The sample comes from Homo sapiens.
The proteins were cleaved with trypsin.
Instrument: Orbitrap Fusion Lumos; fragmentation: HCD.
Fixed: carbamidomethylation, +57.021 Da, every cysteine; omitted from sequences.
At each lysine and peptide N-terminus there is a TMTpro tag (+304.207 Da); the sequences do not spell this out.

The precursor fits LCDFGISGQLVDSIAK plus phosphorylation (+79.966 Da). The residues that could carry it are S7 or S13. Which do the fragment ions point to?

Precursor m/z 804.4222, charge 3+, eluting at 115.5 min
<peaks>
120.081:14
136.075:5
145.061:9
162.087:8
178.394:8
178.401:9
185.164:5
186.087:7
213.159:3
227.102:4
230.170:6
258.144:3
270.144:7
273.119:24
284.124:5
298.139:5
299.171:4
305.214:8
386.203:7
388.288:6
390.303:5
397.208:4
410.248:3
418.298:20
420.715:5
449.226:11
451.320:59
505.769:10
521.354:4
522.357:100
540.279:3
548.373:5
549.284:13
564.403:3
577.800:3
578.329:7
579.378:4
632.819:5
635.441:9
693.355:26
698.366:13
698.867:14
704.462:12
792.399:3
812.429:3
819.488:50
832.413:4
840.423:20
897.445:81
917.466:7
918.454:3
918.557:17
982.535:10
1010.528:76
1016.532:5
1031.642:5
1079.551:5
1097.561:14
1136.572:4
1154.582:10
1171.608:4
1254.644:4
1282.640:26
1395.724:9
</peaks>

b(7) at 1097.561, b(8) at 1154.582 and b(9) at 1282.640: consistent with S13, not with S7. Answer: S13 (LCDFGISGQLVDS[Phospho]IAK).

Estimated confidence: confident, 99%
Assigned peaks: 120.081 = Imm-F | 145.061 = int(SG) | 185.164 = int(LV-CO) | 186.087 = int(GQ) | 213.159 = int(LV) | 258.144 = int(GIS) | 273.119 = int(SGQ) | 299.171 = int(GQL) | 305.214 = whole tag | 386.203 = int(ISGQ) | 390.303 = a(1) | 410.248 = y(5)-H3PO4++ | 418.298 = b(1) | 451.320 = y(1) | 522.357 = y(2) | 578.329 = b(2) | 635.441 = y(3) | 693.355 = b(3) | 704.462 = y(4)-H3PO4 | 812.429 = a(4) | 819.488 = y(5)-H3PO4 | 840.423 = b(4) | 897.445 = b(5) | 917.466 = y(5) | 918.557 = y(6)-H3PO4 | 982.535 = a(6) | 1010.528 = b(6) | 1016.532 = y(6) | 1031.642 = y(7)-H3PO4 | 1079.551 = b(7)-H2O | 1097.561 = b(7) | 1136.572 = b(8)-H2O | 1154.582 = b(8) | 1254.644 = a(9) | 1282.640 = b(9) | 1395.724 = b(10)